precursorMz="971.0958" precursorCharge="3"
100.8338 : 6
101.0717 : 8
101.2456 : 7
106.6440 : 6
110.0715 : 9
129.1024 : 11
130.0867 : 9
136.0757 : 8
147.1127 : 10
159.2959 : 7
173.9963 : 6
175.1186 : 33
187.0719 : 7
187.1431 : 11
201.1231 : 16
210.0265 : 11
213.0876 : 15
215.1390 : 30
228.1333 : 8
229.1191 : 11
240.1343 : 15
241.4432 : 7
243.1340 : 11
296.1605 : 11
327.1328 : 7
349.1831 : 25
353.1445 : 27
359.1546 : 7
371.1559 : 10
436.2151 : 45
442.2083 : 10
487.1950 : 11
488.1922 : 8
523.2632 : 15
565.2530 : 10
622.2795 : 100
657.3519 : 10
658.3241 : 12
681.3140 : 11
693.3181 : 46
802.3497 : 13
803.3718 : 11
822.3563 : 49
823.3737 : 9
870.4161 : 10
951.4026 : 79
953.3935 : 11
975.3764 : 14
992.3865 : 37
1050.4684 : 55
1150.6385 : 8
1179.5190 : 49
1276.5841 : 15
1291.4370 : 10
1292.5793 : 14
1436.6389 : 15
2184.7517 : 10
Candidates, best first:
* QLDM[+15.9949]TEEEPDGTLGSLEVEEAGESSSR, 0.99
Modified residues: oxidation on M4
Formula: C116H187N31O54S
Source protein: Microtubule organization protein AKNA (AKNA, Q7Z591)
Position in protein: 117-143
Taxon: Homo sapiens
Precursor neutral mass: 2910.266 Da
Stretches of unproven order: Q1-E8, P9-L13, G14-S15
Fragment matches: 101.0717 is a1+, 175.1186 is y1+, 187.0719 is internal GE, 187.1431 is internal TL-CO, 201.1231 is internal SL, 213.0876 is internal PD, 215.1390 is internal TL, 229.1191 is internal LD, 243.1340 is internal LE, 349.1831 is y3+, 371.1559 is internal PDGT, 436.2151 is y4+, 565.2530 is y5+, 622.2795 is y6+, 681.3140 is y13-H2O++, 693.3181 is y7+, 822.3563 is y8+, 951.4026 is y9+, 992.3865 is b8+, 1050.4684 is y10+, 1179.5190 is y11+, 1292.5793 is y12+, 1436.6389 is y14+

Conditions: Sample species: Homo sapiens. Experimental condition: material: purified centrosomes; extract: centrosome fraction; method: nanoLC-MS/MS, Q Exactive. Cleaved with trypsin. Fragmentation was carried out by HCD.